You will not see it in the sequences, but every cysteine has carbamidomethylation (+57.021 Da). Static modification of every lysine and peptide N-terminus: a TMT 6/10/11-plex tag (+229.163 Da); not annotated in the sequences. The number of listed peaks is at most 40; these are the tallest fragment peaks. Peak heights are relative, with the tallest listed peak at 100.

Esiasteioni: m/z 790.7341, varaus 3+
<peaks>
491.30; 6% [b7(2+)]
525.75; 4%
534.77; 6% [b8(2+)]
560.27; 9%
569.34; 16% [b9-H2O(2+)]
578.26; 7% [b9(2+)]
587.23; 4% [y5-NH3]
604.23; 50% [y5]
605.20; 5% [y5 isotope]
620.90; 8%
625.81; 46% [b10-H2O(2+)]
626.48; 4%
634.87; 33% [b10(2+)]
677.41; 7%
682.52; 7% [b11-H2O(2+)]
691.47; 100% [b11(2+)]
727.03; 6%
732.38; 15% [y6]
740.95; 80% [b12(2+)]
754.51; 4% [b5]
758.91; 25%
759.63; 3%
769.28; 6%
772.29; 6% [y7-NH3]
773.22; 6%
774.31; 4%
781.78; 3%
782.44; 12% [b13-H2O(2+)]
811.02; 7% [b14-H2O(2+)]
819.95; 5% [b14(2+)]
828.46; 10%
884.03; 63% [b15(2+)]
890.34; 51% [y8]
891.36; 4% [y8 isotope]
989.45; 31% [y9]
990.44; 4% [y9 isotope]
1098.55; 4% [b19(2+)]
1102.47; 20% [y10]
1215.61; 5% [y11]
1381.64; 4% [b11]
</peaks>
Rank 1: LGGHCLNSSLLVTGQPCGDR
Chance of being right: 99%
Also possible: none
PTMs: only the fixed ones; Theoretical neutral mass: 2369.1783 Da; Error: +0.9 ppm; Matched intensity: 86%; Bonds covered: 10 of 19; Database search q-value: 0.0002; Protein match: Helicase ARIP4 (RAD54L2, Q9Y4B4); Position in protein: 1226-1245; Protein's organism: Homo sapiens; Observed mass: 2369.180 Da; Order not fixed by the main ion series: L1-C5, L6-N7, T13-G14, P16-D19

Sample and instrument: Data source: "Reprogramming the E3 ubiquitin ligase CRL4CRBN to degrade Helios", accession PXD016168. Sample from Homo sapiens. Experimental condition: run type: fraction series; strain: Jurkat; material: cells; health: T-cell acute lymphoblastic leukemia cell line; time: 4 hours; tmt channels: vehicle (DMSO) x3, ALV1 1 µM, ALV2 1 µM; fraction: 4. The digesting enzyme was trypsin. Spectra were recorded on Orbitrap Fusion Lumos using CID fragmentation. Expect fragment mass errors of up to 0.5 m/z.